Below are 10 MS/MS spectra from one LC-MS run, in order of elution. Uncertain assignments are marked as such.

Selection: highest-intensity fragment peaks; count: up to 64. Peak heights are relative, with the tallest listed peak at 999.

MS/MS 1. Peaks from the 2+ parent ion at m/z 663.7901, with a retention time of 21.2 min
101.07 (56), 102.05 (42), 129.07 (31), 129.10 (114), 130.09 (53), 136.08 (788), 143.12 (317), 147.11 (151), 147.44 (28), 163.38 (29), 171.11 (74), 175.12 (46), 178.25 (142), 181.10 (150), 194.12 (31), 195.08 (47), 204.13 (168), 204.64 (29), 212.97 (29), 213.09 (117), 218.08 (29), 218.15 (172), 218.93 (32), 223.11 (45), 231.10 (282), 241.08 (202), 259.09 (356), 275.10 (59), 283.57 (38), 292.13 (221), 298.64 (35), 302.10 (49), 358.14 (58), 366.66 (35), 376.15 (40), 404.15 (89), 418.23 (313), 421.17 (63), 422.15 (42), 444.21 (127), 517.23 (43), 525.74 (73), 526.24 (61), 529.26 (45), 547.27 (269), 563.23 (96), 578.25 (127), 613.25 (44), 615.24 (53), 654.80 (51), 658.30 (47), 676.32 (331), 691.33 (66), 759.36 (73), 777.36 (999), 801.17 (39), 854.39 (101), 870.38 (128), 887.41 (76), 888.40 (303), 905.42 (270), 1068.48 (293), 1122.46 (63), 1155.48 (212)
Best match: EEYQTEEGE[Methyl]AK
Est. probability: 85%
Other candidates: anything else (confidence 15%)
Calculated mass: 1325.5623 Da | Explained intensity: 69% | Bond coverage: 8 of 10 | Precursor neutral mass: 1325.566 Da
Ion assignments: 147.11 = y1, 218.15 = y2, 418.23 = y4, 547.27 = y5, 676.32 = y6, 777.36 = y7, 905.42 = y8, 1068.48 = y9, 259.09 = b2, 422.15 = b3, 129.10 = y1-H2O, 130.09 = y1-NH3, 529.26 = y5-H2O, 658.30 = y6-H2O, 759.36 = y7-H2O, 887.41 = y8-H2O, 888.40 = y8-NH3, 444.21 = y8-H2O^2, 525.74 = y9-H2O^2, 526.24 = y9-NH3^2, 241.08 = b2-H2O, 404.15 = b3-H2O, 102.05 = a1, 231.10 = a2, 292.13 = internal-YQ, 421.17 = internal-EYQ, 101.07 = imm(Q), 136.08 = imm(Y)

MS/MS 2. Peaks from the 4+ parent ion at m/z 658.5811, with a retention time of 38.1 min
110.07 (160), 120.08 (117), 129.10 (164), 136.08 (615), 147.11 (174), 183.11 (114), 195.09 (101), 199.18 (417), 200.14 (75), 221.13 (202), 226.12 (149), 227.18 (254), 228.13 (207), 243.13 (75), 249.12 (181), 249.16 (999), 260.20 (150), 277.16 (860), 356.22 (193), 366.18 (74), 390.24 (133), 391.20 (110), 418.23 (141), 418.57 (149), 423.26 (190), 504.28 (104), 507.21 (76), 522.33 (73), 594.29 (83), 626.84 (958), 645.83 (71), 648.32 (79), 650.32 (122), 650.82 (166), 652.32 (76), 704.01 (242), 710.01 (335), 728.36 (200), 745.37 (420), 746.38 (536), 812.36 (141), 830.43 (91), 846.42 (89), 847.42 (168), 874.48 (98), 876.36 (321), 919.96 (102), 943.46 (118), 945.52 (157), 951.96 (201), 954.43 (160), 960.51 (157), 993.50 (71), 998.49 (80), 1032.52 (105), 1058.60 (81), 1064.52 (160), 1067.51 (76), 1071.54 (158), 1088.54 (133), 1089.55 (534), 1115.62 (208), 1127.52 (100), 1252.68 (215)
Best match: IYLNPQGM[Oxidation]LDW[Dioxidation]HGLASQHVYLK
Est. probability: 85%
Other candidates: anything else (confidence 15%)
Calculated mass: 2630.2951 Da | Explained intensity: 54% | Bond coverage: 13 of 21 | Precursor neutral mass: 2630.295 Da
Ion assignments: 147.11 = y1, 260.20 = y2, 423.26 = y3, 522.33 = y4, 874.48 = y7, 945.52 = y8, 1058.60 = y9, 1115.62 = y10, 1252.68 = y11, 626.84 = y11^2, 418.23 = y11^3, 951.96 = y16^2, 1064.52 = y18^2, 710.01 = y18^3, 277.16 = b2, 390.24 = b3, 504.28 = b4, 129.10 = y1-H2O, 919.96 = y16-CH4SO^2, 1032.52 = y18-CH4SO^2, 249.16 = a2, 195.09 = internal-HG, 200.14 = internal-LN-CO, 226.12 = internal-PQ, 228.13 = internal-LN, 391.20 = internal-YLN, 110.07 = imm(H), 136.08 = imm(Y), 418.57 = y11^3 isotope

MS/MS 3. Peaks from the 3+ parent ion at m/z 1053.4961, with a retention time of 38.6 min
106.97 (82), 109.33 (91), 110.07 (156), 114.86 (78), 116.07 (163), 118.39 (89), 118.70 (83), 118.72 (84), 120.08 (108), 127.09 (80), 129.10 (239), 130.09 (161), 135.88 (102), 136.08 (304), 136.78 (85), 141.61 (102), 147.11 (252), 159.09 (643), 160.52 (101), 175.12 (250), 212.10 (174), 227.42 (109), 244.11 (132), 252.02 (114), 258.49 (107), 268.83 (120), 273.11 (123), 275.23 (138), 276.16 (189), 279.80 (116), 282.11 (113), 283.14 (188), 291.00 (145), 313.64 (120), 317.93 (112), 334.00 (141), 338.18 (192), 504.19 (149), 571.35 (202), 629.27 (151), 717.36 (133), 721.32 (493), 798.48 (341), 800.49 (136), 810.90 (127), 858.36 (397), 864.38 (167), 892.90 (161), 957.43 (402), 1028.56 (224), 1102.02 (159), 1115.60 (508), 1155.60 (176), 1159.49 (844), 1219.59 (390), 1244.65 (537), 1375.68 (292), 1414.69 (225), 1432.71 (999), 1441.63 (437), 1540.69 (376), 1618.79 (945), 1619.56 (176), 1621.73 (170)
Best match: GVE[Methyl]EEYHVSDPNAVWGMESTEARPVVEK
Est. probability: 30%
Other candidates: GVEEE[Methyl]YHVSDPNAVWGMESTEARPVVEK (confidence 30%); GVEE[Methyl]EYHVSDPNAVWGMESTEARPVVEK (confidence 30%); anything else (confidence 10%)
Same sequence; the site is what is uncertain.
Precursor neutral mass: 3157.466 Da
Ion assignments for the first candidate: 147.11 = y1, 276.16 = y2, 571.35 = y5, 798.48 = y7, 1028.56 = y9, 1115.60 = y10, 1244.65 = y11, 1375.68 = y12, 1432.71 = y13, 1618.79 = y14, 1219.59 = y22^2, 858.36 = b7, 957.43 = b8, 1159.49 = b10, 1441.63 = b13, 1540.69 = b14, 130.09 = y1-NH3, 1414.69 = y13-H2O, 129.10 = a2, 212.10 = internal-PN, 244.11 = internal-WG, 273.11 = internal-E[Methyl]E, 283.14 = internal-PNA, 504.19 = internal-WGME, 110.07 = imm(H), 136.08 = imm(Y), 159.09 = imm(W)

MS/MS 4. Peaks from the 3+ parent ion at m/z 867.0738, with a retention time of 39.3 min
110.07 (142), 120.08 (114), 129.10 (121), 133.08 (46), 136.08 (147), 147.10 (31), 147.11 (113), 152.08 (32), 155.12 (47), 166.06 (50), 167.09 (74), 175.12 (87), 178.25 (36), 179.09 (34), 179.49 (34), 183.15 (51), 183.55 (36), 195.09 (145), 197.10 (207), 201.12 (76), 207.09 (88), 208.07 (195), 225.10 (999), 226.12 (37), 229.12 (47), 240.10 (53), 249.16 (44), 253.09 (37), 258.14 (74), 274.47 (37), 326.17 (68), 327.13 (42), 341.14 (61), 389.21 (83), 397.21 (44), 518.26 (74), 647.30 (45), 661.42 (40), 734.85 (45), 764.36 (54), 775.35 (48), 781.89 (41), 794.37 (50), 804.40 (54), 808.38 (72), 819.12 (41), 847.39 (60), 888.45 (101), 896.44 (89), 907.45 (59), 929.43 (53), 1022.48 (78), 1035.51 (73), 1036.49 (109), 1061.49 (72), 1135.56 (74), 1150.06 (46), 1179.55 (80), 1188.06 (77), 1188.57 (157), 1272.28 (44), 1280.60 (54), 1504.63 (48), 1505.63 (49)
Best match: no reliable match
Precursor neutral mass: 2598.200 Da

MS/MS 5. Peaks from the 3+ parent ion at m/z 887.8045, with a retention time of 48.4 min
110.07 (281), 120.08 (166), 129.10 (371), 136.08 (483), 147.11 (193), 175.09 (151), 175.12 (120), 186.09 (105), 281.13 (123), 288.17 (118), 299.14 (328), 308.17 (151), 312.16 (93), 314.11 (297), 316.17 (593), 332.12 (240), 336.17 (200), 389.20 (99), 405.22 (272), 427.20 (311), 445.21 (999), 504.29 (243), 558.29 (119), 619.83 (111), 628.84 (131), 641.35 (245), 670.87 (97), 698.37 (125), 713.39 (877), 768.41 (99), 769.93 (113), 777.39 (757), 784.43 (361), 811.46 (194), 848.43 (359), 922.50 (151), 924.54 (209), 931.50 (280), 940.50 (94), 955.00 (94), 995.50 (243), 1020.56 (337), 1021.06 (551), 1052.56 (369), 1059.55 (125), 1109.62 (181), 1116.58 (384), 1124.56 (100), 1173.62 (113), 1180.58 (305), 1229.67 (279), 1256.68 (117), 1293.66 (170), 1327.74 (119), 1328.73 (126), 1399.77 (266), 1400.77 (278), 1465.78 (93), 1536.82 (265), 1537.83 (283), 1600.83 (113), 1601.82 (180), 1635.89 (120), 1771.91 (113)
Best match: IW[Oxidation]EIPVHAVHGLLGQFAPSLGM[Oxidation]TR
Est. probability: 40%
Other candidates: anything else (confidence 60%)
Precursor neutral mass: 2660.392 Da
Ion assignments: 175.12 = y1, 777.39 = y7, 389.20 = y7^2, 848.43 = y8, 995.50 = y9, 1180.58 = y11, 1293.66 = y12, 1600.83 = y15, 1052.56 = y20^2, 1173.62 = y22^2, 316.17 = b2, 445.21 = b3, 558.29 = b4, 769.93 = b14^2, 713.39 = y7-CH4SO, 784.43 = y8-CH4SO, 931.50 = y9-CH4SO, 1059.55 = y10-CH4SO, 1116.58 = y11-CH4SO, 1229.67 = y12-CH4SO, 1399.77 = y14-CH4SO, 1536.82 = y15-CH4SO, 1635.89 = y16-CH4SO, 1020.56 = y20-CH4SO^2, 427.20 = b3-H2O, 288.17 = a2, 308.17 = internal-VHA, 405.22 = internal-PVHA, 504.29 = internal-PVHAV, 641.35 = internal-PVHAVH, 110.07 = imm(H), 120.08 = imm(F), 1021.06 = y20-CH4SO^2 isotope, 1400.77 = y14-CH4SO isotope, 1537.83 = y15-CH4SO isotope, 1601.82 = y15 isotope

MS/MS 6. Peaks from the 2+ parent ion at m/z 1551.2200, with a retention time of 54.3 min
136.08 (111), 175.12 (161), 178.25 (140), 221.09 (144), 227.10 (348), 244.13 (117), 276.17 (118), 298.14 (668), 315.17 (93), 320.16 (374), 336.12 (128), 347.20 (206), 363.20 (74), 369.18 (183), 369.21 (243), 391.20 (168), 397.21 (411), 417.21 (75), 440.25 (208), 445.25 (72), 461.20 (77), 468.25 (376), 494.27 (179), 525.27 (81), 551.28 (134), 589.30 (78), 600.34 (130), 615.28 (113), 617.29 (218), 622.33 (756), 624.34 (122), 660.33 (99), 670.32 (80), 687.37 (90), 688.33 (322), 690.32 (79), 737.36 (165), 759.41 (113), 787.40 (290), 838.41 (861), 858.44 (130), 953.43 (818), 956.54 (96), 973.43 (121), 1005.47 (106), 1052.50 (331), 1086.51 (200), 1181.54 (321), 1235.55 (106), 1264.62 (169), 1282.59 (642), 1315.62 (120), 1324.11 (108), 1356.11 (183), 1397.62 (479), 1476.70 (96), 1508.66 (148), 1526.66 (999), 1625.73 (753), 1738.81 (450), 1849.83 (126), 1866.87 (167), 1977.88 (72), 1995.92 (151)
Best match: YGLAPE[Methyl]AAAM[Oxidation]TEQLVEDTEVDTDQFATR
Est. probability: 80%
Other candidates: anything else (confidence 20%)
Precursor neutral mass: 3100.425 Da
Ion assignments: 175.12 = y1, 276.17 = y2, 347.20 = y3, 494.27 = y4, 622.33 = y5, 737.36 = y6, 838.41 = y7, 953.43 = y8, 1052.50 = y9, 1181.54 = y10, 1282.59 = y11, 1397.62 = y12, 1526.66 = y13, 1625.73 = y14, 1738.81 = y15, 1866.87 = y16, 1995.92 = y17, 221.09 = b2, 787.40 = b8, 858.44 = b9, 1005.47 = b10, 1235.55 = b12, 1476.70 = b14, 1508.66 = y13-H2O, 1849.83 = y16-NH3, 759.41 = a8, 320.16 = internal-FAT, 136.08 = imm(Y)

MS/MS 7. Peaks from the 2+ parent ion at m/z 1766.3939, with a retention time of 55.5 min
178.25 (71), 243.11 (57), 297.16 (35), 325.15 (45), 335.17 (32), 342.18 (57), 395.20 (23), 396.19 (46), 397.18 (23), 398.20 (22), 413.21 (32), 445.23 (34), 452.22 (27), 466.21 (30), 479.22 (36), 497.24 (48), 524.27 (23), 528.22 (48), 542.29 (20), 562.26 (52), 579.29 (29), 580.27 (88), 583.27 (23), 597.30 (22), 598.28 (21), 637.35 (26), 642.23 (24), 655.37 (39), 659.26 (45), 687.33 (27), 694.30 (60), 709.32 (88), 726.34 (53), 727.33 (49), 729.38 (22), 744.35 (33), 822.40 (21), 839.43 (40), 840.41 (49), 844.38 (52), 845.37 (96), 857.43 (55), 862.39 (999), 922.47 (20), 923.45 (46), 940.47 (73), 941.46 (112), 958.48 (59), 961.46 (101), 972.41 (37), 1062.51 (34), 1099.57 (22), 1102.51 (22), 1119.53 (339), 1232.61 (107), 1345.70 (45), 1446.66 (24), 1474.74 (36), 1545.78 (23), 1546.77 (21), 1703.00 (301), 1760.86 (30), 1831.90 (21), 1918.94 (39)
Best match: QNVATTELTPTETLLSATNAELIGTVPANNMMGK at M+1
Est. probability: 99%
Other candidates: none found
Calculated mass: 3529.7644 Da | Explained intensity: 73% | Bond coverage: 20 of 33 | Precursor neutral mass: 3530.773 Da (M+1 peak)
Ion assignments: 335.17 = y3, 466.21 = y4, 694.30 = y6, 862.39 = y8, 961.46 = y9, 1062.51 = y10, 1119.53 = y11, 1232.61 = y12, 1345.70 = y13, 1474.74 = y14, 1545.78 = y15, 1760.86 = y17, 1831.90 = y18, 1918.94 = y19, 243.11 = b2, 342.18 = b3, 413.21 = b4, 744.35 = b7, 857.43 = b8, 958.48 = b9, 845.37 = y8-NH3, 1102.51 = y11-NH3, 325.15 = b3-NH3, 395.20 = b4-H2O, 396.19 = b4-NH3, 497.24 = b5-NH3, 597.30 = b6-H2O, 598.28 = b6-NH3, 726.34 = b7-H2O, 727.33 = b7-NH3, 839.43 = b8-H2O, 840.41 = b8-NH3, 940.47 = b9-H2O, 941.46 = b9-NH3, 397.18 = internal-PANN, 445.23 = internal-TTEL, 528.22 = internal-PANNM, 542.29 = internal-PTETL, 655.37 = internal-PTETLL, 659.26 = internal-PANNMM

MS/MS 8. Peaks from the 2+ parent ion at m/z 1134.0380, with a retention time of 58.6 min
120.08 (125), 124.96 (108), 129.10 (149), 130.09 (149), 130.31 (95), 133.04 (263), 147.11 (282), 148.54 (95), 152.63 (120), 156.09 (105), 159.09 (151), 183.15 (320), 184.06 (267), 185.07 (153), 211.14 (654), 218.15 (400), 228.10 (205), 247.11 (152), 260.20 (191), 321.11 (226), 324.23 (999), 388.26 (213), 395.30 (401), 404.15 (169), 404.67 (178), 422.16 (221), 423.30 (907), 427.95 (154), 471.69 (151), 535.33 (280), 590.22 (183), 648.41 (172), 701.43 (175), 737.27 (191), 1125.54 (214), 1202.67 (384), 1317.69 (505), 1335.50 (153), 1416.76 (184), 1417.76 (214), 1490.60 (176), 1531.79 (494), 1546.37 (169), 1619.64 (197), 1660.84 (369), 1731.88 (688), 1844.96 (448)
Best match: [Acetyl]-YDTWELTDDHGMLIFGIAK
Est. probability: 40%
Other candidates: anything else (confidence 60%)
Precursor neutral mass: 2266.061 Da
Ion assignments: 147.11 = y1, 218.15 = y2, 388.26 = y4, 535.33 = y5, 648.41 = y6, 321.11 = b2, 422.16 = b3, 737.27 = b5, 129.10 = y1-H2O, 130.09 = y1-NH3, 404.15 = b3-H2O, 590.22 = b4-H2O, 120.08 = imm(F), 159.09 = imm(W)

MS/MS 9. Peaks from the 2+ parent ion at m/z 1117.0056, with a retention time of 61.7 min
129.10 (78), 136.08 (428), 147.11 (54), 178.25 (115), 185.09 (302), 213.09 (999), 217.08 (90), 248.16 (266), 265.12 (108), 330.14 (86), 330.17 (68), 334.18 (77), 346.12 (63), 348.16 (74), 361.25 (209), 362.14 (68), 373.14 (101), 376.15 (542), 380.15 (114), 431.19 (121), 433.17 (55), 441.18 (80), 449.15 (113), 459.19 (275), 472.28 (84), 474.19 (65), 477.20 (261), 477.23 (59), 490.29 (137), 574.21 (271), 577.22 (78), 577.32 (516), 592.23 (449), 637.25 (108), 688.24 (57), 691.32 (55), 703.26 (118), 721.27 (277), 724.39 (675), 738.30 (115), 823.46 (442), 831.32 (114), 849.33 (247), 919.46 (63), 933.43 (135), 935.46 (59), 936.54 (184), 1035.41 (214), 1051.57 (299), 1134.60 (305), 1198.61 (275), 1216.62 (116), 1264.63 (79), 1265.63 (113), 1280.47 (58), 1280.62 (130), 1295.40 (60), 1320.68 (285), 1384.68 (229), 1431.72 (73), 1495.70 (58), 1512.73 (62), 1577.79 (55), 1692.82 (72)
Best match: [Delta:H(2)C(2)]-ADYTDEQWM[Oxidation]DIVFSELTK
Est. probability: 90%
Other candidates: none found
Calculated mass: 2231.9933 Da | Explained intensity: 85% | Bond coverage: 16 of 17 | Precursor neutral mass: 2231.997 Da
Ion assignments: 147.11 = y1, 248.16 = y2, 361.25 = y3, 490.29 = y4, 577.32 = y5, 724.39 = y6, 823.46 = y7, 936.54 = y8, 1051.57 = y9, 1198.61 = y10, 1384.68 = y11, 1512.73 = y12, 213.09 = b2, 376.15 = b3, 477.20 = b4, 592.23 = b5, 721.27 = b6, 849.33 = b7, 1035.41 = b8, 129.10 = y1-H2O, 472.28 = y4-H2O, 1134.60 = y10-CH4SO, 1320.68 = y11-CH4SO, 1495.70 = y12-NH3, 1577.79 = y13-CH4SO, 1692.82 = y14-CH4SO, 459.19 = b4-H2O, 574.21 = b5-H2O, 703.26 = b6-H2O, 831.32 = b7-H2O, 185.09 = a2, 348.16 = a3, 217.08 = internal-TD, 265.12 = internal-YT, 330.17 = internal-SEL, 334.18 = internal-VFS, 346.12 = internal-TDE, 362.14 = internal-DYT-H2O, 373.14 = internal-DEQ, 380.15 = internal-DYT, 449.15 = internal-WM[Oxidation]D, 474.19 = internal-TDEQ, 477.23 = internal-FSEL, 136.08 = imm(Y)

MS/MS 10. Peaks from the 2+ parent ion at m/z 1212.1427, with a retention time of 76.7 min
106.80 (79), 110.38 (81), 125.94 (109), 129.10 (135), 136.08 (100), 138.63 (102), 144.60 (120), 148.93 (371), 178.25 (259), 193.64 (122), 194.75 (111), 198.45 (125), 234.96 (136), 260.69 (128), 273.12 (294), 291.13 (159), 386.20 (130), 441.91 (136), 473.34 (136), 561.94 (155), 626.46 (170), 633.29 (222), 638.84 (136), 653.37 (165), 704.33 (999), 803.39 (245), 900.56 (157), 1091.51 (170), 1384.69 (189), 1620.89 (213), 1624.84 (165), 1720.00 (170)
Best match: [Delta:H(2)C(2)]-YTVENAVLVDAAAQVLSMVYLK
Est. probability: 40%
Other candidates: anything else (confidence 60%)
Precursor neutral mass: 2422.271 Da
Ion assignments: 653.37 = y5, 1620.89 = y15, 1720.00 = y16, 291.13 = b2, 633.29 = b5, 704.33 = b6, 803.39 = b7, 129.10 = y1-H2O, 638.84 = y12-NH3^2, 273.12 = b2-H2O, 136.08 = imm(Y)

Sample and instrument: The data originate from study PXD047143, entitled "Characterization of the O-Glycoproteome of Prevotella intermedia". Sample from Prevotella intermedia ATCC 25611 = DSM 20706. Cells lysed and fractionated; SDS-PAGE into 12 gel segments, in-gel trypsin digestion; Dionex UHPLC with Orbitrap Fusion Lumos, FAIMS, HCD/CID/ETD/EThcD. Recorded for this sample: strain: ATCC 25611. The sample was digested using trypsin. For these measurements the instrument was Orbitrap Fusion Lumos.